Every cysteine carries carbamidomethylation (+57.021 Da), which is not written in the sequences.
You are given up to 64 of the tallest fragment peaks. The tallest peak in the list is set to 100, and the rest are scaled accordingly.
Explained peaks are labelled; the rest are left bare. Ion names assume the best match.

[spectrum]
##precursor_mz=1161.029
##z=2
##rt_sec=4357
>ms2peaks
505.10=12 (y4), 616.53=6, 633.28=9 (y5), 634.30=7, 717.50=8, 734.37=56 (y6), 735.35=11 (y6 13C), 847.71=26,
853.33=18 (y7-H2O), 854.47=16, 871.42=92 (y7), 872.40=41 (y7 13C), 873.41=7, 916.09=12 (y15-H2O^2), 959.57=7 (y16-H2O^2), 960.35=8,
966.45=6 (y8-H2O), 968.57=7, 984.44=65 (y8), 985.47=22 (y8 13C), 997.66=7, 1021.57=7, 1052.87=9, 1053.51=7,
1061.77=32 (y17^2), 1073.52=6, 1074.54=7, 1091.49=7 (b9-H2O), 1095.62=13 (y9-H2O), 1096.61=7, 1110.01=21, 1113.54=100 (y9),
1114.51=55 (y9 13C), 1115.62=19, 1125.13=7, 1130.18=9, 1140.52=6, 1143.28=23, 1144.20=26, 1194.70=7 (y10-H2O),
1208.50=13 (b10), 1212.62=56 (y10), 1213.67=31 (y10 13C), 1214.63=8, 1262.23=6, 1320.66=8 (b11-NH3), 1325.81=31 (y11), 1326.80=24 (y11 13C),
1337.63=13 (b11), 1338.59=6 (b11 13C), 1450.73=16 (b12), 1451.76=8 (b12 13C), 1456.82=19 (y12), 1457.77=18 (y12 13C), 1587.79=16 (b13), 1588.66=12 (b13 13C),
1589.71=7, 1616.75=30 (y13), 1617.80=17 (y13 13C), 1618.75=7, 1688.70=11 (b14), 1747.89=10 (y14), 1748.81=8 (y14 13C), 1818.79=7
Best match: AQWSTMCMLVELHTQSQDR
Certainty: almost certain, 99%
Modifications: only the fixed ones
Monoisotopic mass: 2320.0399 Da
Matched intensity: 77%
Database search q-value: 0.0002
Protein: Histone acetyltransferase p300 (EP300, Q09472)
Organism: Homo sapiens
Precursor neutral mass: 2320.043 Da

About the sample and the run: enzyme=trypsin. The mass spectrometer used was LTQ Orbitrap Elite, with CID as the fragmentation method. Fragment masses are of low resolution, good to about 0.5 m/z.